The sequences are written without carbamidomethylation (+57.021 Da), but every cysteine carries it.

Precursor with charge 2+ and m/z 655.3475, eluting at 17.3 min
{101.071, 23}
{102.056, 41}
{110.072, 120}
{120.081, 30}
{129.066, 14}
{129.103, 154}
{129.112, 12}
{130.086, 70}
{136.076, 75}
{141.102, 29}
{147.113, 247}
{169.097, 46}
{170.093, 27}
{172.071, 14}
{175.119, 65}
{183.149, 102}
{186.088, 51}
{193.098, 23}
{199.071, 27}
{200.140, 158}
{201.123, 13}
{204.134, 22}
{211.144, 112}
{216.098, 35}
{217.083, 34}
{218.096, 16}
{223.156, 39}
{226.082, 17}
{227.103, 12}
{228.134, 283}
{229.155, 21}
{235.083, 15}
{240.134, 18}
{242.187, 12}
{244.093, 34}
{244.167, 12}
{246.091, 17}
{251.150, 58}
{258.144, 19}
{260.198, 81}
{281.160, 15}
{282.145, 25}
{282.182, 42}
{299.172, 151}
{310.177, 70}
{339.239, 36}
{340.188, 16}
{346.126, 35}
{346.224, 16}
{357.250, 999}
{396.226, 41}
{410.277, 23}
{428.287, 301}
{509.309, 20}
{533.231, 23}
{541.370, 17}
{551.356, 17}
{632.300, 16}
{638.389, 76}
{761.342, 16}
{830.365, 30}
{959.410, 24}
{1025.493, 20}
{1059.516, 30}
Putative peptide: HLLQSAQAAAGDK
Conf.: low, 60%
Also possible: TNPEYIYAPLK selected as M+1 - very low, 20%
The fragments do not clearly separate these candidates.
Precursor neutral mass: 1308.680 Da
Identified fragments under the best match: 147.113 = y1, 251.150 = b2, 129.103 = y1-H2O, 130.086 = y1-NH3, 346.224 = b3-H2O, 223.156 = a2, 101.071 = imm Q, 110.072 = imm H

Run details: The proteins were cleaved with trypsin. MS2 fragmentation method: HCD.